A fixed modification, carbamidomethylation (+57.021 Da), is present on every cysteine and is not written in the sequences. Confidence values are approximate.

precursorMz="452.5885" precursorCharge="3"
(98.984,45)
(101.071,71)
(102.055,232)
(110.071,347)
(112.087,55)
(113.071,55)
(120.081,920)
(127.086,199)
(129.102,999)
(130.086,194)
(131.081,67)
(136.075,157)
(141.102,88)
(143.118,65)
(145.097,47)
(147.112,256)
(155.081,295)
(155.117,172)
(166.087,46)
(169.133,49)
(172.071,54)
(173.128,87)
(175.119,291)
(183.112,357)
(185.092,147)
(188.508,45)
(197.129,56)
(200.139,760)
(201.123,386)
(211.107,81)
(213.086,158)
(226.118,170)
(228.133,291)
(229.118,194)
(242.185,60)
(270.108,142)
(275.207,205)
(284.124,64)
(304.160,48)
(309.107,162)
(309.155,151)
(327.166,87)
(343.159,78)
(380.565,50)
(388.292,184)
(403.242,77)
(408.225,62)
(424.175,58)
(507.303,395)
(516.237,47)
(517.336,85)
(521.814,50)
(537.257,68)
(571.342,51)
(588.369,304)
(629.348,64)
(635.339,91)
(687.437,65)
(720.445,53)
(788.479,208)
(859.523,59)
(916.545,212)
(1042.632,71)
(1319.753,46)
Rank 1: NLDPGATVAEIKK - 0.99
PTMs: none
Elemental formula: C59H102N16O20
Error: -1.4 ppm
Matched intensity: 47%
Bonds covered: 11 of 12
From protein: Translocation protein SEC63 homolog (SEC63, Q9UGP8)
Precursor neutral mass: 1354.744 Da
Order not shown by the fragments: N1-L2
Peak assignments:
E immonium 102.055
y1-H2O 129.102
y1-NH3 130.086
y1 147.112
a2 200.139
b2-NH3 211.107
int. PGA 226.118
b2 228.133
int. DPG 270.108
y2 275.207
int. PGAT 327.166
b3 343.159
y3 388.292
y10++ 507.303
y4 517.336
y5-NH3 571.342
y5 588.369
y6 687.437
y7 788.479
y8 859.523
y9 916.545

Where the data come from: The sample was sourced from Homo sapiens. Dissociation method: HCD.